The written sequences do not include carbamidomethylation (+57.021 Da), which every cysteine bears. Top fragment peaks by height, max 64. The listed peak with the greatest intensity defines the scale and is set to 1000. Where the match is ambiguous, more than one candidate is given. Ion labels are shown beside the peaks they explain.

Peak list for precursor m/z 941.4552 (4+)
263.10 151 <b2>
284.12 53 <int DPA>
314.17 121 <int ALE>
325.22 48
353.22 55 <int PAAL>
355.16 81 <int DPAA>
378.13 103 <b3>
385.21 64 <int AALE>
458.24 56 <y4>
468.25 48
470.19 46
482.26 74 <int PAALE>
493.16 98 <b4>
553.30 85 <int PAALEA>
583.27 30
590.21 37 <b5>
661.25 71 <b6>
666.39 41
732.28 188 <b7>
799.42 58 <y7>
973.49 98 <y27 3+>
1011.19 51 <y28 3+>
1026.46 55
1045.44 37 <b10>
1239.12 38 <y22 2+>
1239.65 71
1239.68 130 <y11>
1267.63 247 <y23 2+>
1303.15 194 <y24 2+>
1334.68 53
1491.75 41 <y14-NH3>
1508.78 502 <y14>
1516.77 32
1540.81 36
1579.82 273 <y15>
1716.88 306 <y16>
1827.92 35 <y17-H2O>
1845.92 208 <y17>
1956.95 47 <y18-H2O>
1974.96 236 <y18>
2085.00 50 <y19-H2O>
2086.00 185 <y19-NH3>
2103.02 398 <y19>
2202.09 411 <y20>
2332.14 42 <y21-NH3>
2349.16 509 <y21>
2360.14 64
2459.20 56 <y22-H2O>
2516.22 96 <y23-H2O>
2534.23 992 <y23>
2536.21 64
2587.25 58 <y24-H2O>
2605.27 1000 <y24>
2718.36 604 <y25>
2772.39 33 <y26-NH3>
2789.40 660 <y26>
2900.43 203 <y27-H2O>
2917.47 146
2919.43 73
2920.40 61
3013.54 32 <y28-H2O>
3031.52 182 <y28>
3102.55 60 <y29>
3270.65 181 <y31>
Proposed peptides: {"DFDDPAALEALAGQFVQEEHAPGDVLVEQGRPADR": "99%"}
PTMs: none; Elemental formula: C163H248N46O57; Calculated monoisotopic mass: 3761.7921 Da; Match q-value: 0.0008; From protein: Major membrane protein I (mmpI3, A0ABY3YTV6); Organism: Streptomyces rimosus; Neutral mass: 3761.792 Da

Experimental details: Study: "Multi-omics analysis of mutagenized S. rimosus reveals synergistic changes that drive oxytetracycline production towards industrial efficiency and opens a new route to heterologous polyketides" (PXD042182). The sample comes from Streptomyces rimosus subsp. rimosus. Sample conditions: material: cells. The protease here was trypsin. Note that the instrument was Q Exactive HF. These are deconvoluted peaks, so an ion of higher charge, the precursor included, can appear at its 1+ m/z.